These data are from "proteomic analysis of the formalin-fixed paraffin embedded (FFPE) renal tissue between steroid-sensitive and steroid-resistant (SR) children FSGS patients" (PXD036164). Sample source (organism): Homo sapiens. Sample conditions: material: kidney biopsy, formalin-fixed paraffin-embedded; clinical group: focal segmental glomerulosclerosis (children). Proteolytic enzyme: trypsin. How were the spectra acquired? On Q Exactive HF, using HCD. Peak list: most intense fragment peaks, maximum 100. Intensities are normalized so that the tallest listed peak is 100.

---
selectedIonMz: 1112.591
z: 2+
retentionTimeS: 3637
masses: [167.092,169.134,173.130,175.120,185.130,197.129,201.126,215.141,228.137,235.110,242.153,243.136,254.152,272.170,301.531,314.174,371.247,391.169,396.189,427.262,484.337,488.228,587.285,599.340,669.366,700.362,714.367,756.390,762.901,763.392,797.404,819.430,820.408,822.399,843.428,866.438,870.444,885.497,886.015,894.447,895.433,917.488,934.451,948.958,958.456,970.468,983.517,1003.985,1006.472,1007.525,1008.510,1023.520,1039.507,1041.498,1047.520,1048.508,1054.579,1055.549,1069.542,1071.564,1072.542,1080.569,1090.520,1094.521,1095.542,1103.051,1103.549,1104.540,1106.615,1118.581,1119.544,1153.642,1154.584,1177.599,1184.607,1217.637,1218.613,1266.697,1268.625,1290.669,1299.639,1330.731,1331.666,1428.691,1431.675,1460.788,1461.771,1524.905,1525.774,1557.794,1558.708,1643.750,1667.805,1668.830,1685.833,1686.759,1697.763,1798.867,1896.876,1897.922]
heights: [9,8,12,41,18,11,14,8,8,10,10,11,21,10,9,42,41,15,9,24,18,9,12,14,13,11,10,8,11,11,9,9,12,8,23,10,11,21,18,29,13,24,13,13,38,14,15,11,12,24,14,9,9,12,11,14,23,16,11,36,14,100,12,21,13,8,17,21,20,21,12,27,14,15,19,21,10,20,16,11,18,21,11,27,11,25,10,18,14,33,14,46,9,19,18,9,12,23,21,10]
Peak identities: 175.12 [y(1) +R] | 820.41 [y(8)] | 934.45 [y(9) +N] | 1047.52 [y(10) +L] | 1118.58 [y(11) +A] | 1217.64 [y(12) +V] | 1330.73 [y(13) +L] | 762.90 [y(14)^2 +H[+57.0215]] | 819.43 [y(15)^2 +L] | 917.49 [y(17)^2 +PV] | 391.17 [b(3) +DFQ] | 587.29 [b(5) +PV] | 700.36 [b(6) +L] | 894.45 [b(7) +H[+57.0215]] | 1007.53 [b(8) +L] | 1106.62 [b(9) +V] | 669.37 [y(7)-CH4SO] | 870.44 [y(9)-CH4SO] | 1153.64 [y(12)-CH4SO] | 235.11 [a(2)]
Candidate sequences: {"DFQPVLH[+57.0215]LVALNSPLSGGM[+15.9949]R": "uncertain", "DFQPVLH[+57.0215]LVALNSP[+15.9949]LSGGMR": "outside chance"}
Protein's organism: Homo sapiens